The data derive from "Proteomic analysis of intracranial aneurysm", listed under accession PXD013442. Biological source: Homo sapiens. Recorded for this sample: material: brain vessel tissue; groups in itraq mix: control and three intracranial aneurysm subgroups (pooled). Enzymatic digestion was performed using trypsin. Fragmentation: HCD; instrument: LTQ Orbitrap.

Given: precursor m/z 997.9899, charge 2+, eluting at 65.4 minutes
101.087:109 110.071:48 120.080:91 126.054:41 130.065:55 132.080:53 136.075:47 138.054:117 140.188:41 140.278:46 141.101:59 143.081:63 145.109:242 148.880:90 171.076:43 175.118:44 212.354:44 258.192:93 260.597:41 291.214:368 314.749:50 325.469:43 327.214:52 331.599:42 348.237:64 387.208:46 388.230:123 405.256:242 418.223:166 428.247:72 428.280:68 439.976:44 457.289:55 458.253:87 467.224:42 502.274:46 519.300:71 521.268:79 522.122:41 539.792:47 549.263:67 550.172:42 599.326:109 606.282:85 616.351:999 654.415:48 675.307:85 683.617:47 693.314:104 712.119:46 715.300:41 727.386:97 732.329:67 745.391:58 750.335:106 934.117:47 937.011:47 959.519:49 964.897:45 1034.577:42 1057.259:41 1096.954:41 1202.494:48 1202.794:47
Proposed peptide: (itraq4)-LC(cam)MGSGLNLC(cam)EPNNK(itraq4), probability 0.99
Calculated mass: 1993.9627 Da
Intensity explained: 57%
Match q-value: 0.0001
From protein: Serotransferrin (TF, P02787)
Location: 516-530
Species: Homo sapiens
Observed mass: 1993.965 Da
Order taken from the database: L7-C10
Interpreted peaks: tag ion 145.109, b1 258.192, y1 291.214, y2-NH3 388.230, y2 405.256, b2 418.223, y3-NH3 502.274, y3 519.300, a3 521.268, b3 549.263, y4-NH3 599.326, b4 606.282, y4 616.351, b5-H2O 675.307, b5 693.314, y5-H2O 727.386, b6-H2O 732.329, y5 745.391, b6 750.335